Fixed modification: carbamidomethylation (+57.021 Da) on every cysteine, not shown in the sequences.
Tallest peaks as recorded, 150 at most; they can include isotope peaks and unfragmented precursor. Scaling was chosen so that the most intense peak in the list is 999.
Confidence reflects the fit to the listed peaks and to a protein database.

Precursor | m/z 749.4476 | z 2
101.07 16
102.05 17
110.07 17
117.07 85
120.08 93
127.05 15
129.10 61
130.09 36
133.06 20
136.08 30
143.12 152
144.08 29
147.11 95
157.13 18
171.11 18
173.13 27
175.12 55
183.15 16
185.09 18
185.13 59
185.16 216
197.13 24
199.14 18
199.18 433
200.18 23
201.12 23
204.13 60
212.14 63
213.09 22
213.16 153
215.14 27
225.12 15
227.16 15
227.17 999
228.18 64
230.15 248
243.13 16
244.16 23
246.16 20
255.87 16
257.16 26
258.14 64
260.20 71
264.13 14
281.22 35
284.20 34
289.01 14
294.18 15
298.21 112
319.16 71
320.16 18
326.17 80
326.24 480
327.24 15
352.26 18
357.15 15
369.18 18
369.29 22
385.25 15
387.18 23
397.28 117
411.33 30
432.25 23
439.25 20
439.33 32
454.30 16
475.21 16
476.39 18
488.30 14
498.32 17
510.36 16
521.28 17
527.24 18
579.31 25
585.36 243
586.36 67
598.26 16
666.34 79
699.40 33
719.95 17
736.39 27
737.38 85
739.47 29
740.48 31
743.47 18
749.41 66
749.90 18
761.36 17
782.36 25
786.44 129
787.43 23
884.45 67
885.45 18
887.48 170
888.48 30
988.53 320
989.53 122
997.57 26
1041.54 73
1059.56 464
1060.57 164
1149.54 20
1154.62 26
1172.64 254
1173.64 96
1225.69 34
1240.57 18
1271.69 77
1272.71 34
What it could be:
- LLVIATTSNPDILK: 99%
Modifications: none
Molecular formula: C68H120N16O21
Monoisotopic mass: 1496.8814 Da
Bonds covered: 10 of 13
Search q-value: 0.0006
Protein match: Vesicle-fusing ATPase (nsfA, Q75JI3)
Location: 642-655
Observed mass: 1496.881 Da
Identified fragments: 147.11 [y1], 260.20 [y2], 585.36 [y5], 699.40 [y6], 786.44 [y7], 887.48 [y8], 988.53 [y9], 1059.56 [y10], 1172.64 [y11], 227.17 [b2], 326.24 [b3], 439.33 [b4], 510.36 [b5], 129.10 [y1-H2O], 130.09 [y1-NH3], 521.28 [y10-H2O^2], 199.18 [a2], 411.33 [a4], 157.13 [internal IA-CO], 185.09 [internal PD-CO], 185.13 [internal IA], 185.16 [internal LV-CO], 213.09 [internal PD], 213.16 [internal LV], 284.20 [internal VIA], 326.17 [internal PDI], 385.25 [internal VIAT], 397.28 [internal LVIA], 439.25 [internal PDIL], 200.18 [a2 isotope], 228.18 [b2 isotope], 327.24 [b3 isotope], 586.36 [y5 isotope], 888.48 [y8 isotope], 989.53 [y9 isotope], 1060.57 [y10 isotope], 1173.64 [y11 isotope]

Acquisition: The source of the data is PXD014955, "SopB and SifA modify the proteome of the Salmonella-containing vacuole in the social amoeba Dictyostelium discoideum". Species in the dataset: Dictyostelium discoideum and Salmonella enterica subsp. enterica serovar Typhimurium str. 14028S. Enzymatic digestion was performed using trypsin. Recorded with HCD fragmentation (instrument: Q Exactive).